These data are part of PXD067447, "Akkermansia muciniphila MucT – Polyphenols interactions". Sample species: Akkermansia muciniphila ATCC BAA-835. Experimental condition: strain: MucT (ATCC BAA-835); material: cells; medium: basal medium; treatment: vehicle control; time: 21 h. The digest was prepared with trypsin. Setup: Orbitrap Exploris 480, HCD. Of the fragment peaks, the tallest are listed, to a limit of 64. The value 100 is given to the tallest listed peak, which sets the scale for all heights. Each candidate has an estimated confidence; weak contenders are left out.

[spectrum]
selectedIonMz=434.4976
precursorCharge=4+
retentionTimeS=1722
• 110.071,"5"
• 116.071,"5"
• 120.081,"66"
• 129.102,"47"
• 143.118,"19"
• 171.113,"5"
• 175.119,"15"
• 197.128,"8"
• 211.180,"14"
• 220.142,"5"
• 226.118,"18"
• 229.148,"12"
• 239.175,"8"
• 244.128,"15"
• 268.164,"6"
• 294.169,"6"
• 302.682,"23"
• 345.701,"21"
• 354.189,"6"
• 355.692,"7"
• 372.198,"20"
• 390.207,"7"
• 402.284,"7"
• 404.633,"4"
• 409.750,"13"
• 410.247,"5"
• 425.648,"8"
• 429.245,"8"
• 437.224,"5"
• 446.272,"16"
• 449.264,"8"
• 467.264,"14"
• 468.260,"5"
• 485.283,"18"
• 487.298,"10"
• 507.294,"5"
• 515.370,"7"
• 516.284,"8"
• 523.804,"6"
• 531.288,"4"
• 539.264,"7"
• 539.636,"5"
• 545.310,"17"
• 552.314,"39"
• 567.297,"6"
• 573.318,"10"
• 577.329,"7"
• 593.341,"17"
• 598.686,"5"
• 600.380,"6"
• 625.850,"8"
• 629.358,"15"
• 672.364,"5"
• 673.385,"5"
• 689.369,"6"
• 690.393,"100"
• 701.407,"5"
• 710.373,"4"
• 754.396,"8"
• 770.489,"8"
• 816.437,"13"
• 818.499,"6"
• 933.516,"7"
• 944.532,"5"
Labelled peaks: 175.119 [y1] | 446.272 [y4] | 593.341 [y5] | 690.393 [y6] | 345.701 [y6++] | 409.750 [y7++] | 933.516 [y8] | 467.264 [y8++] | 523.804 [y9++] | 552.314 [y10++] | 625.850 [y11++] | 507.294 [y13+++] | 545.310 [y14+++] | 372.198 [b3] | 485.283 [b4] | 689.369 [b6] | 429.245 [y4-NH3] | 673.385 [y12-H2O++] | 354.189 [b3-H2O] | 468.260 [b4-NH3] | 143.118 [internal GL-CO] | 171.113 [internal GL] | 244.128 [internal DK] | 516.284 [internal PFGTI] | 120.081 [immonium F]
Likeliest peptide: TNRLFGLDKPFGTIR
Certainty: almost certain, 99%
Modified residues: none | Precursor mass error: +2.1 ppm | Bond coverage: 12 of 14 | Observed mass: 1733.961 Da | Stretches of unproven order: G12-I14